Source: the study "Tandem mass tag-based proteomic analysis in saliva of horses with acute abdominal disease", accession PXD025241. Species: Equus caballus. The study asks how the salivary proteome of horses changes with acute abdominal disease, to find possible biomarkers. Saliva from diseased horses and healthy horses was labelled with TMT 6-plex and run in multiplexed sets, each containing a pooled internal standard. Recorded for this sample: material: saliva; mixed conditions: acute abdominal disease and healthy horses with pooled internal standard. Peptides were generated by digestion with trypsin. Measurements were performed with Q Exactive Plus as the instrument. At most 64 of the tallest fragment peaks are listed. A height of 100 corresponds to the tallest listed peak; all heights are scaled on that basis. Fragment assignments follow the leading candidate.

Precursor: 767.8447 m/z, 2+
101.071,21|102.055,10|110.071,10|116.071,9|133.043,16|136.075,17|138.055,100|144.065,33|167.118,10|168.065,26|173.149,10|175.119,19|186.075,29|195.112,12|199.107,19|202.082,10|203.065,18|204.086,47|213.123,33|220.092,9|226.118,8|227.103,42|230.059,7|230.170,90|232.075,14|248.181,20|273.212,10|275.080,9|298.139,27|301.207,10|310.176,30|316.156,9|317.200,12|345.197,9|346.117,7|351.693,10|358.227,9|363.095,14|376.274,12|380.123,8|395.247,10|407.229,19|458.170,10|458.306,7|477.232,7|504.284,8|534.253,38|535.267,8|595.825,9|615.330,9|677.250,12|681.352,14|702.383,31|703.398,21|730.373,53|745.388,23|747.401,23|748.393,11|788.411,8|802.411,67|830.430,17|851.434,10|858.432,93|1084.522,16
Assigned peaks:
101.071	Imm-Q
102.055	Imm-E
133.043	Imm-C(cam)
202.082	y2-H2O
203.065	y2-NH3
220.092	y2
230.170	whole tag
298.139	internal PEA
317.200	b1
346.117	internal AC(+57.02)N
363.095	y3-NH3
380.123	y3
458.170	internal PEAC(+57.02)
477.232	b2
534.253	b3
677.250	y6
702.383	a5
730.373	b5
858.432	b6
1084.522	b8
Top candidate: (+229.16)-SC(+57.02)GPVQPEAC(+57.02)NS
P(correct): 99%
Formula: C58[13C]4H100N17[15N]O23S2 | Theoretical neutral mass: 1533.6755 Da | Matched intensity: 38% | Cleavages seen: 8 of 11 | Protein match: Mucin 5AC, oligomeric mucus/gel-forming (A0A9L0SP35) | Position in protein: 1125-1136 | Taxon: Equus caballus | Neutral mass: 1533.675 Da | Order not fixed by the main ion series: P4-V5, P7-E8, N11-S12